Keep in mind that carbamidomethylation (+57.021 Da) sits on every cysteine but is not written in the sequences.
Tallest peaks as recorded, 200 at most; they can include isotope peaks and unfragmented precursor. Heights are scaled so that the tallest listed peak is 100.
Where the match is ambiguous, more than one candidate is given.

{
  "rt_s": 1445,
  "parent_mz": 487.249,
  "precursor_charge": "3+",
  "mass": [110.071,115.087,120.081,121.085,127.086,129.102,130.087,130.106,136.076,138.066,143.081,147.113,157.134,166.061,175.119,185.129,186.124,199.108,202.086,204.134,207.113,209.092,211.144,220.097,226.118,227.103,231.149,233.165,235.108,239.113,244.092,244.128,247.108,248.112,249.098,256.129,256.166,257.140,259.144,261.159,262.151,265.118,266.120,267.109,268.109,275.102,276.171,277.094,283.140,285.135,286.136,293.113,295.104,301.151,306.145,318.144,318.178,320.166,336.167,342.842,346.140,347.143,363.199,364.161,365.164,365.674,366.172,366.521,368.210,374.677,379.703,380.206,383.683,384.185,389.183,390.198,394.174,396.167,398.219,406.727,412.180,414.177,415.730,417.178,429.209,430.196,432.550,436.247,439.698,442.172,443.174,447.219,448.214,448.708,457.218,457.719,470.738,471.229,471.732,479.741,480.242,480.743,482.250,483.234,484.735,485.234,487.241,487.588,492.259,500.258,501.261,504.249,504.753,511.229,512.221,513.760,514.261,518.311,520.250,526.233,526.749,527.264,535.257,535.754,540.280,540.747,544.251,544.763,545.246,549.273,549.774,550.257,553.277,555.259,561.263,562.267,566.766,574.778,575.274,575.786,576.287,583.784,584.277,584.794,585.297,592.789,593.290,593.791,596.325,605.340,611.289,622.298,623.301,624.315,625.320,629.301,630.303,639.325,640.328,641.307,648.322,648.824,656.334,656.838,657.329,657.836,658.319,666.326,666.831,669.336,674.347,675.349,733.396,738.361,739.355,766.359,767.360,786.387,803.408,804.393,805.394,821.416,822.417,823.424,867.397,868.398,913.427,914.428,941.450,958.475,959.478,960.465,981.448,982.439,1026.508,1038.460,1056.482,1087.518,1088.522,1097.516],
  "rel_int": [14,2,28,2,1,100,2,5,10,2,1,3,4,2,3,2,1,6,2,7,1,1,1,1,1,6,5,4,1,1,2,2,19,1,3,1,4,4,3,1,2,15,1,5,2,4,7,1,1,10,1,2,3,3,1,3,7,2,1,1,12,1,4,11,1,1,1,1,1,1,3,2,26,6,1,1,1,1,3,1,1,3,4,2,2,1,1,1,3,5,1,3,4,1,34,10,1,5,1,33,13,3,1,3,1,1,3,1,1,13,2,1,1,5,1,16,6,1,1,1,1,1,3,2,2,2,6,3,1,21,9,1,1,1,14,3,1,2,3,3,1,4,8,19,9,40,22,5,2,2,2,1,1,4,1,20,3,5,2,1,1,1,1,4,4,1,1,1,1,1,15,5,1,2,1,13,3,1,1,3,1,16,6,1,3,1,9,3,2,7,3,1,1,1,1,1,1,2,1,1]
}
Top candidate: FKPEHFLNENGK (very high)
PTMs: none
Molecular formula: C67H98N18O19
Calculated monoisotopic mass: 1458.7256 Da
Explained intensity: 48%
Backbone bonds with an ion: 11 of 11
Neutral mass: 1458.725 Da
Order not shown by the fragments: none
Fragment matches: 147.113 [y1], 204.134 [y2], 318.178 [y3], 447.219 [y4], 561.263 [y5], 674.347 [y6], 821.416 [y7], 958.475 [y8], 479.741 [y8(2+)], 1087.518 [y9], 592.789 [y10(2+)], 656.838 [y11(2+)], 276.171 [b2], 639.325 [b5], 320.166 [b5(2+)], 786.387 [b6], 129.102 [y1-H2O], 130.087 [y1-NH3], 186.124 [y2-H2O], 301.151 [y3-NH3], 429.209 [y4-H2O], 430.196 [y4-NH3], 656.334 [y6-H2O], 803.408 [y7-H2O], 804.393 [y7-NH3], 941.450 [y8-NH3], 470.738 [y8-H2O(2+)], 471.229 [y8-NH3(2+)], 535.257 [y9-H2O(2+)], 583.784 [y10-H2O(2+)], 584.277 [y10-NH3(2+)], 259.144 [b2-NH3], 485.234 [b4-NH3], 622.298 [b5-NH3], 364.161 [internal-PEH], 396.167 [internal-EHF-H2O], 398.219 [internal-HFL], 414.177 [internal-EHF], 492.259 [internal-KPEH], 504.249 [internal-FLNE], 511.229 [internal-PEHF], 527.264 [internal-EHFL], 624.315 [internal-PEHFL], 738.361 [internal-PEHFLN], 110.071 [imm. H], 120.081 [imm. F], 121.085 [imm. F isotope], 130.106 [y1-H2O isotope], 365.164 [internal-PEH isotope], 471.732 [y8-NH3(2+) isotope], 480.242 [y8(2+) isotope], 480.743 [y8(2+) 2nd isotope], 535.754 [y9-H2O(2+) isotope], 562.267 [y5 isotope], 593.290 [y10(2+) isotope], 593.791 [y10(2+) 2nd isotope], 625.320 [internal-PEHFL isotope], 640.328 [b5 isotope], 675.349 [y6 isotope], 805.394 [y7-NH3 isotope], 822.417 [y7 isotope], 823.424 [y7 2nd isotope], 959.478 [y8 isotope], 1088.522 [y9 isotope]

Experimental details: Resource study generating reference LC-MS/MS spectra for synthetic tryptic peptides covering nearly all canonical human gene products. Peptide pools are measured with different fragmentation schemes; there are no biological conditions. Conditions of this sample: run type: standard. Fragmentation used: HCD. The sample consists of synthetic peptides.